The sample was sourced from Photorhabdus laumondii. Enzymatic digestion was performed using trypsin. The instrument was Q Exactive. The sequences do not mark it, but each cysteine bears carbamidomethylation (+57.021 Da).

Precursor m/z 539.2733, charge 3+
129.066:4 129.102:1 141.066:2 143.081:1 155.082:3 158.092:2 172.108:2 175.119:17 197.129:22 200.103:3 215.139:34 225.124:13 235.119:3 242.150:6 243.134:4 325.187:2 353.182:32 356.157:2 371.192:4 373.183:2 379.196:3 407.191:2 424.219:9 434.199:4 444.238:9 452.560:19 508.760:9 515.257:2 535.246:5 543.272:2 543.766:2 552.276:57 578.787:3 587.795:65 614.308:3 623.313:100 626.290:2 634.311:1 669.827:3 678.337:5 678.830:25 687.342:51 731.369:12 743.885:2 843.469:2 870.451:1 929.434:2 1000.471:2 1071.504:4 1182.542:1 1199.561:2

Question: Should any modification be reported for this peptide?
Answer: Negative.

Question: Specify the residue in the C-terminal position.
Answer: Arginine, R.

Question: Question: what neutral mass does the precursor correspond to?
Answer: 1614.798 Da, found by subtracting 1.00728 from the m/z and multiplying the difference by 3.

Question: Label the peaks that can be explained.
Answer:
175.119	y1 +R
434.199	y4 +GSD
535.246	y5 +T
634.311	y6 +V
731.369	y7 +P
444.238	y8²⁺ +R
508.760	y9²⁺ +E
552.276	y10²⁺ +S
587.795	y11²⁺ +A
623.313	y12²⁺ +A
687.342	y13²⁺ +Q
743.885	y14²⁺ +L
243.134	b2 +EL
371.192	b3 +Q
158.092	y1-NH3
870.451	y8-NH3
543.272	y10-H2O²⁺
543.766	y10-NH3²⁺
578.787	y11-H2O²⁺
614.308	y12-H2O²⁺
678.337	y13-H2O²⁺
678.830	y13-NH3²⁺
225.124	b2-H2O
353.182	b3-H2O
424.219	b4-H2O
215.139	a2
143.081	internal AA
172.108	internal QA-CO
197.129	internal PV
200.103	internal QA
242.150	internal LQ
373.183	internal SER

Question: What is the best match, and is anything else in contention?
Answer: ELQAASERPVTGSDR
Match confidence: high, 99%
Next best: none found

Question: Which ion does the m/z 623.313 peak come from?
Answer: The annotation at m/z 623.313 is y12²⁺, which stands for the last 12 residues (AASERPVTGSDR), charge 2+.